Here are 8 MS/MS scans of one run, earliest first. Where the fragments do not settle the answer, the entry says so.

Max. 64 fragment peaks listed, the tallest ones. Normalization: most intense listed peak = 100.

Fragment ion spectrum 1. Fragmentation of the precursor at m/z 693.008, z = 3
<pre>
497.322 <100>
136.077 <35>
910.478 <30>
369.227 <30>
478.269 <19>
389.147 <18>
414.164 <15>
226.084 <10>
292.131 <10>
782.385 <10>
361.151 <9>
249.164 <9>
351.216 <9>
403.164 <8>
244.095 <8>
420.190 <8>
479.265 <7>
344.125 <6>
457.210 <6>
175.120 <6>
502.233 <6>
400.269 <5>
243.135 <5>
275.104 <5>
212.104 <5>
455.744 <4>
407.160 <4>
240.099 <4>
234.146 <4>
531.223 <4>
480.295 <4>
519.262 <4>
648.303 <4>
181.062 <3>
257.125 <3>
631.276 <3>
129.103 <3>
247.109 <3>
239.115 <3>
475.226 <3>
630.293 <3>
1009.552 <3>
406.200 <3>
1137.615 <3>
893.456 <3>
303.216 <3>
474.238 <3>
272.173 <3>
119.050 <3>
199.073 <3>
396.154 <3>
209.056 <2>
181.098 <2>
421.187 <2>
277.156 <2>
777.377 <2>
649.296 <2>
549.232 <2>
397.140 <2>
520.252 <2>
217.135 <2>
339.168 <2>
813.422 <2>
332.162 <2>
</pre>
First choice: not identified

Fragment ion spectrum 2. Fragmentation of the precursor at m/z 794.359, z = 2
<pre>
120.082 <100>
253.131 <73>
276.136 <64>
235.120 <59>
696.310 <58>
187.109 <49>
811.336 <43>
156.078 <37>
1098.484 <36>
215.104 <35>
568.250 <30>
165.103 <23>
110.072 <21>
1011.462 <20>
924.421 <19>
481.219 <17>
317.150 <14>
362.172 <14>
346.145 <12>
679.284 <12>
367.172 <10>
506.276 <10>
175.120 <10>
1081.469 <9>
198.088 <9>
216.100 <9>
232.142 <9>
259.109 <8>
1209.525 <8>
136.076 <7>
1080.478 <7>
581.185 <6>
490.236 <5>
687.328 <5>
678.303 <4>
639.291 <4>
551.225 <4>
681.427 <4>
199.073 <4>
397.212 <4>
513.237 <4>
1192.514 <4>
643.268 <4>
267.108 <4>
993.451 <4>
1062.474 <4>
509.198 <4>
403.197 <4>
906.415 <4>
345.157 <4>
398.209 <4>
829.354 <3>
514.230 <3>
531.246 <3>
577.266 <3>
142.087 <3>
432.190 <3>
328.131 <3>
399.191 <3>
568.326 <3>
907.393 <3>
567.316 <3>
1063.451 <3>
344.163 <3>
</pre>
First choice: DVFQSSLDGASNNPH - high
Molecular formula: C66H98N20O26
Protein match: Melanoma-associated antigen B10 (MAGEB10, Q96LZ2)
Residues whose order the peaks leave open: D1-V2
Explained peaks: {"y1 +H": 156.078, "y2 +P": 253.131, "y3 +N": 367.172, "y4 +N": 481.219, "y5 +S": 568.250, "y6 +A": 639.291, "y7 +G": 696.310, "y8 +D": 811.336, "y9 +L": 924.421, "y10 +S": 1011.462, "y11 +S": 1098.484, "b2 +DV": 215.104, "b3 +F": 362.172, "b4 +Q": 490.236, "b5 +S": 577.266, "y2-H2O": 235.120, "y5-NH3": 551.225, "y7-H2O": 678.303, "y7-NH3": 679.284, "y9-H2O": 906.415, "y9-NH3": 907.393, "y10-H2O": 993.451, "y11-H2O": 1080.478, "y11-NH3": 1081.469, "y12-NH3": 1209.525, "b3-H2O": 344.163, "a2": 187.109, "int(QS-H2O)": 198.088, "int(QS)": 216.100, "int(FQ)": 276.136, "imm H": 110.072, "imm F": 120.082}

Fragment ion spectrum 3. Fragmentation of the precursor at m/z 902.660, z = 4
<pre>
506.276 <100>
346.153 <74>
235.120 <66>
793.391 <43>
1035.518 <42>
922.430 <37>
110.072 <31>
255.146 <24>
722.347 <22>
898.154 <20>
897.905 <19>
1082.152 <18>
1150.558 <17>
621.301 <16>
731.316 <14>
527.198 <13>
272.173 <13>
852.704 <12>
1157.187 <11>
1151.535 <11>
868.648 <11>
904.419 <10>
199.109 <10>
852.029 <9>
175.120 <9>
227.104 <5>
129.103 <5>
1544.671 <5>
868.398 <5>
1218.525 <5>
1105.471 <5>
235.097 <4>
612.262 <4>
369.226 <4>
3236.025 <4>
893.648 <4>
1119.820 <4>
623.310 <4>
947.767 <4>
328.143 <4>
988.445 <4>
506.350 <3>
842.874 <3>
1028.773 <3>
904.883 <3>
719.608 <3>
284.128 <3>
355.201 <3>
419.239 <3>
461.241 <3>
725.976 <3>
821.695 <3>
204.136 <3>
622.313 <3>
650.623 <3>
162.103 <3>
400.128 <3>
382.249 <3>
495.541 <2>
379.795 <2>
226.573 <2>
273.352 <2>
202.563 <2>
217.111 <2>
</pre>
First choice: (ac)-HTRHPEGVNDQMEERPIC(cam)TQDLEATDSFPR - fairly high
Molecular formula: C149H231N47O54S2
Protein match: Melanoma-associated antigen B10 (MAGEB10, Q96LZ2)
Residues whose order the peaks leave open: H1-Q20
Explained peaks: {"y1 +R": 175.120, "y2 +P": 272.173, "y3 +F": 419.239, "y4 +S": 506.276, "y5 +D": 621.301, "y6 +T": 722.347, "y7 +A": 793.391, "y8 +E": 922.430, "y9 +L": 1035.518, "y10 +D": 1150.558, "y2-NH3": 255.146, "y8-H2O": 904.419, "b14-H2O++": 842.874, "prec-H2O++++": 898.154, "int(PE-CO)": 199.109, "int(PE)": 227.104, "int(HP)": 235.120, "int(PEG)": 284.128, "int(PEGVND)": 612.262, "imm H": 110.072}

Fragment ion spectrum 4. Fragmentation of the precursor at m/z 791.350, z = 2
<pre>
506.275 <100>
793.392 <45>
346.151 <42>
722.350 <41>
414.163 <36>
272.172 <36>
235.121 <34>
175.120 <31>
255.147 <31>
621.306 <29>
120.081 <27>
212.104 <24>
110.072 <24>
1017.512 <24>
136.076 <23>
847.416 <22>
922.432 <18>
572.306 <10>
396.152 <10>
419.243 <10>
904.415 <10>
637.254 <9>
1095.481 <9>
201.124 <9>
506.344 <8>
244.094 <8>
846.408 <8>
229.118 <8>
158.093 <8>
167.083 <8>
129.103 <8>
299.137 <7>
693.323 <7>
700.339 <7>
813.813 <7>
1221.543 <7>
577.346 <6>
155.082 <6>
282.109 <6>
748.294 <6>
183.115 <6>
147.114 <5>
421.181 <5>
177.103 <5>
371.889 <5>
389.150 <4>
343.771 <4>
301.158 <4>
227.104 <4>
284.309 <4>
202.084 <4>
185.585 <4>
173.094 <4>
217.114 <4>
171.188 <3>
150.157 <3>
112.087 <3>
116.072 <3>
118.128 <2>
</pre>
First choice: (ac)-C(cam)TQDLEATDSFPR - high
Molecular formula: C65H100N18O26S
Protein match: Melanoma-associated antigen B10 (MAGEB10, Q96LZ2)
Residues whose order the peaks leave open: C1-L5
Explained peaks: {"y1 +R": 175.120, "y2 +P": 272.172, "y3 +F": 419.243, "y4 +S": 506.275, "y5 +D": 621.306, "y6 +T": 722.350, "y7 +A": 793.392, "y8 +E": 922.432, "y1-NH3": 158.093, "y2-NH3": 255.147, "y8-H2O": 904.415, "y9-H2O": 1017.512, "int(AT-H2O)": 155.082, "int(AT)": 173.094, "int(DL-CO)": 201.124, "int(DL)": 229.118, "int(QD)": 244.094, "imm R-NH3": 112.087, "imm F": 120.081}

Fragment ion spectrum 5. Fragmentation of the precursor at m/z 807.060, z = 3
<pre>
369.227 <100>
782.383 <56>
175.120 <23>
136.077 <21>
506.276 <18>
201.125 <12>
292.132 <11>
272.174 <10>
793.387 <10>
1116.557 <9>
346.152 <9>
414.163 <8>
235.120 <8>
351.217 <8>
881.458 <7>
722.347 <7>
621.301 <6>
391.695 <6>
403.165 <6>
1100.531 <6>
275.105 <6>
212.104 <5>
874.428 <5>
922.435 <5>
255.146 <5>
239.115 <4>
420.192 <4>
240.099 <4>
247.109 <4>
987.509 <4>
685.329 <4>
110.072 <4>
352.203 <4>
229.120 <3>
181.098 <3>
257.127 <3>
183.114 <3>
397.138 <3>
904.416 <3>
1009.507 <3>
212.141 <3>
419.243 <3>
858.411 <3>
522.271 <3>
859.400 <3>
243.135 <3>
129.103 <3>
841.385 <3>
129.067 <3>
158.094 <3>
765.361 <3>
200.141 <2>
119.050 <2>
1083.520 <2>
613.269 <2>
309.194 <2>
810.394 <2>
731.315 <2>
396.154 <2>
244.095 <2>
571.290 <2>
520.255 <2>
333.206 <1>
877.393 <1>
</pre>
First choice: DLVQEKYLEYQ(deam)QVPNSDPPR - low; else DLVQEKYLEYQQVPNSDPPR with an M+1 precursor - very low; else DLVQ(deam)EKYLEYQQVPNSDPPR - very low
Protein match: Melanoma-associated antigen B4 (MAGEB4, O15481)
Explained peaks (first sequence): {"y1 +R": 175.120, "y2 +P": 272.174, "y3 +P": 369.227, "y5 +SD": 571.290, "y6 +N": 685.329, "y7 +P": 782.383, "y7++": 391.695, "y8 +V": 881.458, "y9 +Q": 1009.507, "b2 +DL": 229.120, "y1-NH3": 158.094, "y2-NH3": 255.146, "y3-H2O": 351.217, "y3-NH3": 352.203, "y7-NH3": 765.361, "a2": 201.125, "int(PN)": 212.104, "int(LE)": 243.135, "int(PNSD)": 414.163, "imm Y": 136.077}

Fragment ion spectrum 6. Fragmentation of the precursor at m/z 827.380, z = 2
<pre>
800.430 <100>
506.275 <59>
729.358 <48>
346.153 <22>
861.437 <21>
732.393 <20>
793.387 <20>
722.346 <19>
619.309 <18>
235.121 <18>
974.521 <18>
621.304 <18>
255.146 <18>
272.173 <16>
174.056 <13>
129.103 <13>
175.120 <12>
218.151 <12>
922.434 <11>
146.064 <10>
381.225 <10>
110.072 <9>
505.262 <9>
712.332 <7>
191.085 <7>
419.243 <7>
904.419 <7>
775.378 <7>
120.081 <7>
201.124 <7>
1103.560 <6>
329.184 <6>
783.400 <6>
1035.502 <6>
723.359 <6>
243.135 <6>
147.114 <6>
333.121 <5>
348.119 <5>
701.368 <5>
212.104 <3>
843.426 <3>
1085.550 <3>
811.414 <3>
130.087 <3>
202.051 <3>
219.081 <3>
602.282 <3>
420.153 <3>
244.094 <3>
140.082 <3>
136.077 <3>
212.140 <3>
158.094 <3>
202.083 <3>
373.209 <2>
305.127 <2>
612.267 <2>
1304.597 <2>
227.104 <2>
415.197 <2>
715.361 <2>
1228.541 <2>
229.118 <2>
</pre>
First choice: IC(cam)TQ(deam)DLEATDSFPR - fairly high
Molecular formula: C69H108N18O27S
Protein match: Melanoma-associated antigen B10 (MAGEB10, Q96LZ2)
Residues whose order the peaks leave open: I1-L6
Explained peaks: {"y1 +R": 175.120, "y2 +P": 272.173, "y3 +F": 419.243, "y4 +S": 506.275, "y5 +D": 621.304, "y6 +T": 722.346, "y7 +A": 793.387, "y8 +E": 922.434, "y1-NH3": 158.094, "y2-NH3": 255.146, "y7-H2O": 775.378, "y8-H2O": 904.419, "imm F": 120.081}

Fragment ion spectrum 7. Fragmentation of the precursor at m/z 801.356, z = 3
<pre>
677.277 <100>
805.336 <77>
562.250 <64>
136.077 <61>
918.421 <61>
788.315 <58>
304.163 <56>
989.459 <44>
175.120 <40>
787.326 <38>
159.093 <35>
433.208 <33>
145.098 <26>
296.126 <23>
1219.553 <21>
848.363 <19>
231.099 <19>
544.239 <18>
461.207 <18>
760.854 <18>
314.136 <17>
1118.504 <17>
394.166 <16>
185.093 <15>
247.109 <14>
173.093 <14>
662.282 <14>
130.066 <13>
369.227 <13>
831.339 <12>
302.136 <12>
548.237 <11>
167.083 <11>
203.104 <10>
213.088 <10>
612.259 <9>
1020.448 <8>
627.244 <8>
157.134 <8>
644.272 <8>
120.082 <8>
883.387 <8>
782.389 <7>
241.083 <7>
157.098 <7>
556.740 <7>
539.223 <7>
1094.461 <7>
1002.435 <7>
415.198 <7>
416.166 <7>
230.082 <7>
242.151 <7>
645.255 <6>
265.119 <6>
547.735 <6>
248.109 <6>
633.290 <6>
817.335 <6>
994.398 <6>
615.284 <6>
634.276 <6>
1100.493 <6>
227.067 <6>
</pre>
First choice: TAPSEFSNWYTEALQDEEER - high
Molecular formula: C104H148N26O40
Protein match: Melanoma-associated antigen B10 (MAGEB10, Q96LZ2)
Residues whose order the peaks leave open: T1-A2, P3-F6, S7-W9
Explained peaks: {"y1 +R": 175.120, "y2 +E": 304.163, "y3 +E": 433.208, "y4 +E": 562.250, "y5 +D": 677.277, "y6 +Q": 805.336, "y7 +L": 918.421, "y8 +A": 989.459, "y9 +E": 1118.504, "y10 +T": 1219.553, "b2 +TA": 173.093, "b6": 633.290, "b9 +SNW": 1020.448, "y3-H2O": 415.198, "y4-H2O": 544.239, "y6-H2O": 787.326, "y6-NH3": 788.315, "y6-H2O++": 394.166, "y9-H2O": 1100.493, "b6-H2O": 615.284, "b8-NH3": 817.335, "b9-H2O": 1002.435, "a2": 145.098, "a3": 242.151, "int(PS-CO)": 157.098, "int(PS-H2O)": 167.083, "int(PS)": 185.093, "int(TE-CO)": 203.104, "int(TE-H2O)": 213.088, "int(TE)": 231.099, "int(YT-H2O)": 247.109, "int(YT)": 265.119, "int(PSE-H2O)": 296.126, "int(TEA)": 302.136, "int(PSE)": 314.136, "int(PSEF)": 461.207, "int(PSEFS)": 548.237, "int(PSEFSN)": 662.282, "imm F": 120.082, "imm Y": 136.077, "imm W": 159.093}

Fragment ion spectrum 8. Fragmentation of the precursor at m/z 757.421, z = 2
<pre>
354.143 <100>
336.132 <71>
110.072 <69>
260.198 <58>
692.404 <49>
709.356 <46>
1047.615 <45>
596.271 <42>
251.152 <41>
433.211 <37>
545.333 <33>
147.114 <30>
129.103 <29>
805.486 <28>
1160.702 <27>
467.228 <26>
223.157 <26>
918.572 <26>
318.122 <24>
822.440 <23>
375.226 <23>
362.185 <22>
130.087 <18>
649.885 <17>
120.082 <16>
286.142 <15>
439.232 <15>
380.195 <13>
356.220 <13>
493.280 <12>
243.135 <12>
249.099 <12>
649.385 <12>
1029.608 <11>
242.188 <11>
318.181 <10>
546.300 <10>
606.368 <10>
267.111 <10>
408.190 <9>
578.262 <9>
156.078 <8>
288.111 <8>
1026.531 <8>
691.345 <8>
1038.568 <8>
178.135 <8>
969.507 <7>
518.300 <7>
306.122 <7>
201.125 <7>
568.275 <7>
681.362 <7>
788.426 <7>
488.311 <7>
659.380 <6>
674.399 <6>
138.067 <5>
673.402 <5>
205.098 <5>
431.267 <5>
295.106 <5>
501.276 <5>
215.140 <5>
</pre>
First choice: SEHLELIFGLDLK - high
Molecular formula: C70H112N16O21
Protein match: Melanoma-associated antigen B10 (MAGEB10, Q96LZ2)
Residues whose order the peaks leave open: S1-E2
Explained peaks: {"y1 +K": 147.114, "y2 +L": 260.198, "y3 +D": 375.226, "y4 +L": 488.311, "y5 +G": 545.333, "y6 +F": 692.404, "y7 +I": 805.486, "y8 +L": 918.572, "y9 +E": 1047.615, "y10 +L": 1160.702, "y11++ +H": 649.385, "b3 +SEH": 354.143, "b4 +L": 467.228, "b5 +E": 596.271, "b6 +L": 709.356, "b7 +I": 822.440, "b8 +F": 969.507, "b9 +G": 1026.531, "y1-H2O": 129.103, "y1-NH3": 130.087, "y2-H2O": 242.188, "y9-H2O": 1029.608, "b3-H2O": 336.132, "b5-H2O": 578.262, "b6-H2O": 691.345, "a4": 439.232, "a5": 568.275, "a6": 681.362, "int(FG)": 205.098, "int(LE-CO)": 215.140, "int(HL-CO)": 223.157, "int(LE)": 243.135, "int(EH-H2O)": 249.099, "int(HL)": 251.152, "int(EH)": 267.111, "int(GLD)": 286.142, "int(IFG)": 318.181, "int(LEL)": 356.220, "int(EHL-H2O)": 362.185, "int(EHL)": 380.195, "int(LIFG)": 431.267, "int(FGLD)": 433.211, "int(HLEL)": 493.280, "imm H": 110.072, "imm F": 120.082, "y11++ isotope": 649.885}

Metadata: Material from Homo sapiens was analysed. Fragment ions were generated by HCD.